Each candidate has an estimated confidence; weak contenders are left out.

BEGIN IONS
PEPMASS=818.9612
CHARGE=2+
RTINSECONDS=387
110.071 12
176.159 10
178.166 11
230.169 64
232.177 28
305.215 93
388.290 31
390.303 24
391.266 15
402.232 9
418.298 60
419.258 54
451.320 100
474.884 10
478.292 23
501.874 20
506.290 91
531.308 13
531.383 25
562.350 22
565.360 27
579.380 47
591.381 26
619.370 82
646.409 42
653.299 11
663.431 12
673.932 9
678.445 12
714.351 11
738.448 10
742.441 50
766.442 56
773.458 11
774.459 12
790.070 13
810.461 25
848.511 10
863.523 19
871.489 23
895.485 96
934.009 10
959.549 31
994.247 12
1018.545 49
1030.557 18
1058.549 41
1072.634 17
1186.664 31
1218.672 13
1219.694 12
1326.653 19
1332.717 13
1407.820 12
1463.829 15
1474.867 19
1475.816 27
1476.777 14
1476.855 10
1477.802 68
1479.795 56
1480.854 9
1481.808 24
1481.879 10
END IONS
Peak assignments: 451.32 is y1; 579.38 is y2; 742.44 is y3; 871.49 is y4; 1018.55 is y5; 1218.67 is y7; 419.26 is b1; 506.29 is b2; 619.37 is b3; 766.44 is b4; 895.49 is b5; 1058.55 is b6; 562.35 is y2-NH3; 391.27 is a1; 478.29 is a2; 591.38 is a3; 738.45 is a4; 1030.56 is a6; 305.22 is cleaved tag
Possible peptides:
  [TMTpro]-NSLFEYQK[TMTpro] - 0.99
Molecular formula: C63[13C]14H119N13[15N]4O21 | Monoisotopic mass: 1635.9118 Da | Precursor mass error: -2.4 ppm | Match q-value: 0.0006 | Protein's organism: Homo sapiens | Observed mass: 1635.908 Da | Order not fixed by the main ion series: none

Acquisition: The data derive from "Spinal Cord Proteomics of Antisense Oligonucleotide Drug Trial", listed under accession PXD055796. Material from Homo sapiens was analysed. Sample details: run type: fraction series; material: spinal cord tissue; extract: high-pH reversed-phase peptide fraction; fraction: 06. Protein cleavage by trypsin. Instrument = Orbitrap Astral; fragmentation = HCD.